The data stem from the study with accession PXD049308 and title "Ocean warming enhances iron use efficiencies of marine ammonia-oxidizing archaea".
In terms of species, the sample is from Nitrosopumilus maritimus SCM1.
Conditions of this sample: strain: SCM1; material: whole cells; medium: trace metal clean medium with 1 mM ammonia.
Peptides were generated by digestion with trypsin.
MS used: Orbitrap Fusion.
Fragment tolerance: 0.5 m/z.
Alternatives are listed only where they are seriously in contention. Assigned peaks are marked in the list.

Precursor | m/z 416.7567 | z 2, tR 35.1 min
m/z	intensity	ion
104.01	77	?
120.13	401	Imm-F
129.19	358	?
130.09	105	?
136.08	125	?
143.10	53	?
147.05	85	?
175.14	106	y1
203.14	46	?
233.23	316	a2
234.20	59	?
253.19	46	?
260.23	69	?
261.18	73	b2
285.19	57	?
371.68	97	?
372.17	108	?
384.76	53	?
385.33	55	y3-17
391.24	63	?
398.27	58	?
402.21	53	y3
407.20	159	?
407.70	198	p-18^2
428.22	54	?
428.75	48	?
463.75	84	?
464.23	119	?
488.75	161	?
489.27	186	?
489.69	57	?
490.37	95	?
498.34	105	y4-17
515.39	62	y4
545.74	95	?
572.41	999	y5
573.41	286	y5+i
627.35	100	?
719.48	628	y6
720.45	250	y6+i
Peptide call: IFGLNLR
Assignment confidence: 0.99
Other candidates: none in contention
Molecular formula: C39H65N11O9
Precursor error: +2.6 ppm
Matched intensity: 57%
Bonds covered: 5 of 6
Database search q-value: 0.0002
Protein match: Glutamine--scyllo-inositol transaminase (Nmar_1748, A9A2W7)
Position in protein: 238-244
Taxon: Nitrosopumilus maritimus
Observed mass: 831.499 Da
Order not fixed by the main ion series: N5-L6